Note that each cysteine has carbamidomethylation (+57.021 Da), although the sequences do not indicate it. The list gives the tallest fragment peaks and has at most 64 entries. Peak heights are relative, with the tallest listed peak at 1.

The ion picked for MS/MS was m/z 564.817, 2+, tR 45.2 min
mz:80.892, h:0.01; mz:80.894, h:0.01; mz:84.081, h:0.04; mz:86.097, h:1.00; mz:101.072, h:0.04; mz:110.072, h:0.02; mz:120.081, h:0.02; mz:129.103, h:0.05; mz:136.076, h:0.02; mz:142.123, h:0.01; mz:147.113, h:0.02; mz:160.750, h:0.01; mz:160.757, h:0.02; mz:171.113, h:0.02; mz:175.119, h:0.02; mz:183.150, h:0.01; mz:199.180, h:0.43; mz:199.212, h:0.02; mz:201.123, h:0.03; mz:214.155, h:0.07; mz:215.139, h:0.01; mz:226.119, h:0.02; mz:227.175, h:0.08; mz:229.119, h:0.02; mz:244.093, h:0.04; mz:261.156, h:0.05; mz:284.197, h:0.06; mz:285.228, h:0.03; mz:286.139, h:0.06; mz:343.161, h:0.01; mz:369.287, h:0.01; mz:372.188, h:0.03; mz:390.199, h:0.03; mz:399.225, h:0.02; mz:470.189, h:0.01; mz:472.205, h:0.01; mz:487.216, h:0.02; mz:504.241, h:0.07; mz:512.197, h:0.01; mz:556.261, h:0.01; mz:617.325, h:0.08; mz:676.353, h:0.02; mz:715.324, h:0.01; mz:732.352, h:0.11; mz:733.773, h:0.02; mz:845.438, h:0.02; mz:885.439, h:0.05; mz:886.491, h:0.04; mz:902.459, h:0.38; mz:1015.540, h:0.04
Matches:
- IIGIDINENK | 0.99
PTMs: none | Molecular formula: C49H85N13O17 | Theoretical neutral mass: 1127.6186 Da | Bonds covered: 9 of 9 | From protein: S-(hydroxymethyl)glutathione dehydrogenase (G4VR32) | Stretches of unproven order: none
Peak identities: Imm-L/I 86.10; a2 199.18; y8 902.46; y6 732.35; b2 227.18; y5 617.33; y4 504.24; b3 284.20; internal GID 286.14; y1-18 129.10; y2 261.16; y8-17 885.44; Imm-K-17 84.08; y9 1015.54; internal NE 244.09; internal ID-28 201.12; y3-18 372.19; y3 390.20; y4-17 487.22; internal IG 171.11; internal IGID 399.23; y7 845.44; internal ID 229.12; y1 147.11; y6-17 715.32; internal DIN 343.16; internal DINE 472.21

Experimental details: Organism: Schistosoma mansoni. The protease here was trypsin.